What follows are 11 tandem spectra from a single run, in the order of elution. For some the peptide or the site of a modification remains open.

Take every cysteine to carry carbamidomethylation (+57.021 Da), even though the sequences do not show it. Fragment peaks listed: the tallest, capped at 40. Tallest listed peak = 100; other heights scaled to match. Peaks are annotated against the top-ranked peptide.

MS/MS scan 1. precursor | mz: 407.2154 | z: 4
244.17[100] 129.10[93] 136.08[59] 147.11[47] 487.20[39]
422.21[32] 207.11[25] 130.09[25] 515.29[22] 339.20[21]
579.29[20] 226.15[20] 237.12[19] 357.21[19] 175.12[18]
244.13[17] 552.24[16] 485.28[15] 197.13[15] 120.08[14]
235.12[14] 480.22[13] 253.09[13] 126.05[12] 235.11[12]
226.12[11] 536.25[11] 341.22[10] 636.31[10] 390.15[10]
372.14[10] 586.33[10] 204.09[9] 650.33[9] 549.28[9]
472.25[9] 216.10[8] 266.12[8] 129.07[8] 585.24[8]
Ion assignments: 147.11 -> y1 +K; 244.17 -> y2 +P; 244.13 -> b2 +DK; 357.21 -> b3 +L; 129.10 -> y1-H2O; 130.09 -> y1-NH3; 226.15 -> y2-H2O; 226.12 -> b2-H2O; 339.20 -> b3-H2O; 390.15 -> HHD internal; 487.20 -> PHHD internal
Plausible peptides:
1) DKLPNSQLPHHDPK [0.90]
Elemental formula: C71H112N22O22
Observed mass: 1624.832 Da

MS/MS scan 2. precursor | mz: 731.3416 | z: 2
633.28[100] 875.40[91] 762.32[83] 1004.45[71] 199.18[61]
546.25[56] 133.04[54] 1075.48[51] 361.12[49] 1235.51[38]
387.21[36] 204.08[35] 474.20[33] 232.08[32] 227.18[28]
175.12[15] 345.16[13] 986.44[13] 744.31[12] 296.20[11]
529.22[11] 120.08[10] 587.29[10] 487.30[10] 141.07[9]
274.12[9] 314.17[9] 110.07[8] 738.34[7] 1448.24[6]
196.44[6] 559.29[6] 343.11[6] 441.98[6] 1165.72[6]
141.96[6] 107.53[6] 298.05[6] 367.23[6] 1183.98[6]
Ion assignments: 175.12 -> y1 +R; 546.25 -> y4 +PNC; 633.28 -> y5 +S; 762.32 -> y6 +E; 875.40 -> y7 +L; 1004.45 -> y8 +E; 1075.48 -> y9 +A; 1235.51 -> y10 +C; 227.18 -> b2 +LL; 387.21 -> b3 +C; 587.29 -> b5 +AE; 529.22 -> y4-NH3; 744.31 -> y6-H2O; 986.44 -> y8-H2O; 199.18 -> a2; 559.29 -> a5; 204.08 -> CA-CO internal; 232.08 -> CA internal; 274.12 -> LC internal; 314.17 -> AEL internal; 343.11 -> CAE-H2O internal; 345.16 -> LCA internal; 361.12 -> CAE internal; 474.20 -> LCAE internal; 133.04 -> immonium C(cam)
Plausible peptides:
1) LLCAELESPNCR [0.99]
Elemental formula: C59H100N18O21S2
Observed mass: 1460.669 Da

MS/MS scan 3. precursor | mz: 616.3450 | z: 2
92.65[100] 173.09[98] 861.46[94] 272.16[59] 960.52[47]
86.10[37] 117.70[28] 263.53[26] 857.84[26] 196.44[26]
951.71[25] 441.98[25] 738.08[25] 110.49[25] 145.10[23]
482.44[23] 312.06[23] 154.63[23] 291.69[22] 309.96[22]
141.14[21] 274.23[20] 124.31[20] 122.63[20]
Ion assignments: 861.46 -> y9; 960.52 -> y10 +V; 173.09 -> b2 +TA; 272.16 -> b3 +V; 145.10 -> a2; 86.10 -> immonium L/I
Plausible peptides:
1) TAVVTGAVMGIGR [0.90]
Elemental formula: C52H94N16O16S
Observed mass: 1230.675 Da

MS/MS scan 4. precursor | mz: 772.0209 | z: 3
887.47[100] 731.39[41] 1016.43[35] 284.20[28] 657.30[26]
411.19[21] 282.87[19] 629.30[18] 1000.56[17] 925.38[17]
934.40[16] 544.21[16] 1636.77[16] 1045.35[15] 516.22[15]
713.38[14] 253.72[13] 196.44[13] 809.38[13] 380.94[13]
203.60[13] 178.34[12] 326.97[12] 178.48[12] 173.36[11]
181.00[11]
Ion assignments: 731.39 -> y7; 934.40 -> y18++; 284.20 -> b3 +LGI; 713.38 -> y7-H2O; 925.38 -> y18-H2O++
Plausible peptides:
1) LGIYGDMGTHTCGGYPGTTLDK [0.60]
2) something else [0.40]
Observed mass: 2313.041 Da

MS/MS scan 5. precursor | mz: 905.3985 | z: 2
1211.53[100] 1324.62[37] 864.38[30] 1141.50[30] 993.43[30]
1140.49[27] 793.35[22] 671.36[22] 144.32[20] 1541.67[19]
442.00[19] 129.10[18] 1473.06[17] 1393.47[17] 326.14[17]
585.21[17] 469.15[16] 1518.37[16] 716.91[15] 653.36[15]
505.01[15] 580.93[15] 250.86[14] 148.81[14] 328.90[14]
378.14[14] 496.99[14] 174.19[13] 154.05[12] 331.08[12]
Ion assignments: 793.35 -> y7; 864.38 -> y8 +A; 993.43 -> y9 +E; 1140.49 -> y10 +F; 1211.53 -> y11 +A; 1324.62 -> y12 +I; 1541.67 -> y14 +GC; 326.14 -> b4; 469.15 -> b5-NH3
Plausible peptides:
1) GPNGCIAFEAAESEAMR [0.99]
Elemental formula: C74H116N22O27S2
Observed mass: 1808.782 Da

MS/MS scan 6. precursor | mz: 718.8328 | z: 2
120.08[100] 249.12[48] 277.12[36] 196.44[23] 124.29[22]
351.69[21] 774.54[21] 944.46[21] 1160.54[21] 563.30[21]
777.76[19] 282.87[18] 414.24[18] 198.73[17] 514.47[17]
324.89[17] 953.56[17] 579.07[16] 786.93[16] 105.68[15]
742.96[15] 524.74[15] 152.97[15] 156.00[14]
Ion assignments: 563.30 -> y5; 944.46 -> y8 +FSF; 1160.54 -> y10 +SE; 277.12 -> b2 +FE; 249.12 -> a2; 120.08 -> immonium F
Plausible peptides:
1) FESEFSFDSLTK [0.90]
Elemental formula: C66H93N13O23
Observed mass: 1435.651 Da

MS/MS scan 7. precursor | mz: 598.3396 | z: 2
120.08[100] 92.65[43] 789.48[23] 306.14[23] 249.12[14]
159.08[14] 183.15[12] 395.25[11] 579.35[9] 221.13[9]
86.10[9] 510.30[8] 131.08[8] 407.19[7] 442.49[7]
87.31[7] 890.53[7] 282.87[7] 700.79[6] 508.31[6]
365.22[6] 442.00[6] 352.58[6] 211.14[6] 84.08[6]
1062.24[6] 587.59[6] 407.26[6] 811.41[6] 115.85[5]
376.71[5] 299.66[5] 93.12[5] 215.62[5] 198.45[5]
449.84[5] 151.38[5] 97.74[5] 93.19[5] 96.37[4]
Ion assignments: 407.26 -> y3 +FLK; 508.31 -> y4 +T; 579.35 -> y5 +A; 789.48 -> y7 +PL; 395.25 -> y7++; 890.53 -> y8 +T; 159.08 -> b2 +TG; 306.14 -> b3 +F; 407.19 -> b4 +T; 510.30 -> y9-H2O++; 131.08 -> a2; 183.15 -> PL-CO internal; 211.14 -> PL internal; 221.13 -> FT-CO internal; 249.12 -> FT internal; 84.08 -> immonium K-NH3; 86.10 -> immonium L/I; 120.08 -> immonium F
Plausible peptides:
1) TGFTPLATFLK [0.99]
Elemental formula: C58H90N12O15
Observed mass: 1194.665 Da

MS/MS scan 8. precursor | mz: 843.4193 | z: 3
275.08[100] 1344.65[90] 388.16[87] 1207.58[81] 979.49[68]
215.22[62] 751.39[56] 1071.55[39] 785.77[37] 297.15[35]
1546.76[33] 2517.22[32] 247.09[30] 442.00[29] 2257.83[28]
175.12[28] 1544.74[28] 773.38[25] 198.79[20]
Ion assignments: 175.12 -> y1 +R; 751.39 -> y5; 1207.58 -> y9; 1344.65 -> y10 +H; 1544.74 -> y12 +SI; 275.08 -> b2 +NC; 388.16 -> b3 +I; 247.09 -> a2
Plausible peptides:
1) NCIALGGNLASIHNINDYNWIR [0.90]
Elemental formula: C110H170N34O33S
Observed mass: 2527.236 Da

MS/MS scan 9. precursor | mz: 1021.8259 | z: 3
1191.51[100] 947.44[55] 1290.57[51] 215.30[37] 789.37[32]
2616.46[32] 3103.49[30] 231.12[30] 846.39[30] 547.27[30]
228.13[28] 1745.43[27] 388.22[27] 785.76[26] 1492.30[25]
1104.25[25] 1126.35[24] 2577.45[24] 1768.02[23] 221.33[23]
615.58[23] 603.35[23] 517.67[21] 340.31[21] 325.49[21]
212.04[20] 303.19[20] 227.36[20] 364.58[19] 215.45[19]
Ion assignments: 547.27 -> y5; 789.37 -> y8 +GGQ; 846.39 -> y9 +G; 947.44 -> y10 +T; 1191.51 -> y12 +DE; 1290.57 -> y13 +V; 231.12 -> b2 +MV
Plausible peptides:
1) MVVTSLLNETGCQVQLVDETGGGQDDLGK [0.90]
Elemental formula: C126H211N35O49S2
Observed mass: 3062.456 Da

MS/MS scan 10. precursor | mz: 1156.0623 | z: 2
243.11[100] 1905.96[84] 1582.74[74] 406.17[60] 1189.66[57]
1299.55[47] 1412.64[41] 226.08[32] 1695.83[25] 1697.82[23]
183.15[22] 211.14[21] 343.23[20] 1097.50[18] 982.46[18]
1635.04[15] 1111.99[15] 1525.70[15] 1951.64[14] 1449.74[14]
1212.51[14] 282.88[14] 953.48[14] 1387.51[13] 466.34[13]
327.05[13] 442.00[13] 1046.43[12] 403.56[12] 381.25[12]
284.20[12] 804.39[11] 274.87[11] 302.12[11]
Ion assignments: 343.23 -> y3 +PVK; 982.46 -> y8; 1097.50 -> y9 +D; 1212.51 -> y10 +D; 1299.55 -> y11 +S; 1412.64 -> y12 +L; 1525.70 -> y13 +L; 1582.74 -> y14 +G; 1695.83 -> y15 +L; 1905.96 -> y17 +PI; 953.48 -> y17++; 243.11 -> b2 +NQ; 406.17 -> b3 +Y; 226.08 -> b2-NH3; 183.15 -> PI-CO internal; 211.14 -> PI internal; 284.20 -> ILG internal; 381.25 -> PILG internal
Plausible peptides:
1) NQYPILGLLSDDYQCTSPVK [0.99]
Elemental formula: C102H159N25O34S
Observed mass: 2310.110 Da

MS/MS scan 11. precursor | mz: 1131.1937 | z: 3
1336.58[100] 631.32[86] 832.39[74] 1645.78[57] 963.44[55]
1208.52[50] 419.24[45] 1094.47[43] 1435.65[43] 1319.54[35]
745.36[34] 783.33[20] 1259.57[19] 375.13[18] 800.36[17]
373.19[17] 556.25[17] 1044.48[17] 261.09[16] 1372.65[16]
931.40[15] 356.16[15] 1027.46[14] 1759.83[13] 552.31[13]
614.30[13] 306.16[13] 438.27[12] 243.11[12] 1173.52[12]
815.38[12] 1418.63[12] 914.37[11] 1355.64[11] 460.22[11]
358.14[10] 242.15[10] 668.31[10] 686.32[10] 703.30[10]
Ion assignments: 306.16 -> y2 +MR; 419.24 -> y3 +L; 631.32 -> y5 +PD; 745.36 -> y6 +N; 832.39 -> y7 +S; 963.44 -> y8 +M; 1094.47 -> y9 +M; 1208.52 -> y10 +N; 1336.58 -> y11 +Q; 1435.65 -> y12 +V; 1645.78 -> y14 +PL; 1759.83 -> y15 +N; 242.15 -> b2 +QL; 373.19 -> b3 +M; 460.22 -> b4 +S; 800.36 -> b7 +NPE; 931.40 -> b8 +M; 1044.48 -> b9 +L; 1259.57 -> b11 +SQ; 1372.65 -> b12 +I; 614.30 -> y5-NH3; 1319.54 -> y11-NH3; 1418.63 -> y12-NH3; 356.16 -> b3-NH3; 556.25 -> b5-H2O; 783.33 -> b7-NH3; 914.37 -> b8-NH3; 1027.46 -> b9-NH3; 1355.64 -> b12-NH3; 243.11 -> QN internal; 261.09 -> EM internal; 358.14 -> PEM internal; 375.13 -> MEN internal; 438.27 -> PLVQ internal; 552.31 -> PLVQN internal; 686.32 -> PEMLSQ internal
Plausible peptides:
1) QLMSNPEMLSQIMENPLVQNMMSNPDLMR [0.99]
Elemental formula: C140H235N39O46S6
Observed mass: 3390.559 Da

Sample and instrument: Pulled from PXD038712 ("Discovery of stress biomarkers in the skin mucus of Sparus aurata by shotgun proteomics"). Taxonomy: Sparus aurata. Conditions of this sample: material: skin mucus; treatment: hypoxia. Proteins were cut into peptides with trypsin. Instrument for these spectra: Q Exactive.